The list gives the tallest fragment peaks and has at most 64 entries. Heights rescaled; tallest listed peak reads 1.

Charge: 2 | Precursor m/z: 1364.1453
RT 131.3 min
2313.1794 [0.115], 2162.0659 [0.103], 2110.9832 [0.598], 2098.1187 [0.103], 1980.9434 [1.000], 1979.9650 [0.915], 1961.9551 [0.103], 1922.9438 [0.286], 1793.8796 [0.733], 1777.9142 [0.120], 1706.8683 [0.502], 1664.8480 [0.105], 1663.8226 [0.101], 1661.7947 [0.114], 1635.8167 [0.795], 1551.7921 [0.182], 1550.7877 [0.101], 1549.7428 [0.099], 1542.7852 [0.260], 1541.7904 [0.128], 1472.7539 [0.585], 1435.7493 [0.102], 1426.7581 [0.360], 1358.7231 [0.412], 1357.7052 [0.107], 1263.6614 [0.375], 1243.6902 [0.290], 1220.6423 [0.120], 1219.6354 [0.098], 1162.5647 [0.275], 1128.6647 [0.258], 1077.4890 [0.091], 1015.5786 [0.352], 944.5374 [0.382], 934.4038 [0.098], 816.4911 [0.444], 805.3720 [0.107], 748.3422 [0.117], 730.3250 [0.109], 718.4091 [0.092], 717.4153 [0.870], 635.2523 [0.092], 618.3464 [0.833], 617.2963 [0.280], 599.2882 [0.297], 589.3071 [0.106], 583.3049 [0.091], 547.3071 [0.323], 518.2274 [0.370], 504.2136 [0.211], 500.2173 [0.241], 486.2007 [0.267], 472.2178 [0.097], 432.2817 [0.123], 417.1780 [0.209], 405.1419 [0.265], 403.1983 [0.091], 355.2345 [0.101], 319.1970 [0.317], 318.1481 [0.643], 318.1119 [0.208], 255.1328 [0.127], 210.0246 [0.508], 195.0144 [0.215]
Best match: LSMADVMGESAYNDDLAQVVADLTAK - 0.99
Mods: none
Chemical formula: C115H187N29O43S2
Monoisotopic mass: 2726.2779 Da
Explained intensity: 64%
Cleavages seen: 20 of 25
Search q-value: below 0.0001
Source protein: Arginine--tRNA ligase (argS, Q9HUC8)
Protein positions: 253-278
Protein's organism: Pseudomonas aeruginosa
Measured neutral mass: 2726.276 Da
Fragment matches:
m/z 319.1970: y3
m/z 432.2817: y4
m/z 547.3071: y5
m/z 618.3464: y6
m/z 717.4153: y7
m/z 816.4911: y8
m/z 944.5374: y9
m/z 1015.5786: y10
m/z 1128.6647: y11
m/z 1243.6902: y12
m/z 1358.7231: y13
m/z 1472.7539: y14
m/z 1635.8167: y15
m/z 1706.8683: y16
m/z 1793.8796: y17
m/z 1922.9438: y18
m/z 1979.9650: y19
m/z 2110.9832: y20
m/z 403.1983: b4
m/z 518.2274: b5
m/z 617.2963: b6
m/z 748.3422: b7
m/z 805.3720: b8
m/z 934.4038: b9
m/z 1961.9551: y19-H2O
m/z 500.2173: b5-H2O
m/z 599.2882: b6-H2O
m/z 730.3250: b7-H2O
m/z 318.1119: int. MAD
m/z 405.1419: int. SMAD
m/z 417.1780: int. MADV

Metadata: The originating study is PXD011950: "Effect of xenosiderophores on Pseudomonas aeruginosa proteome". Sample origin: Pseudomonas aeruginosa PAO1. Recorded for this sample: strain: PAO1; material: cell lysate; medium: iron-starvation medium. Digestion of the proteins employed trypsin. Measured on Q Exactive.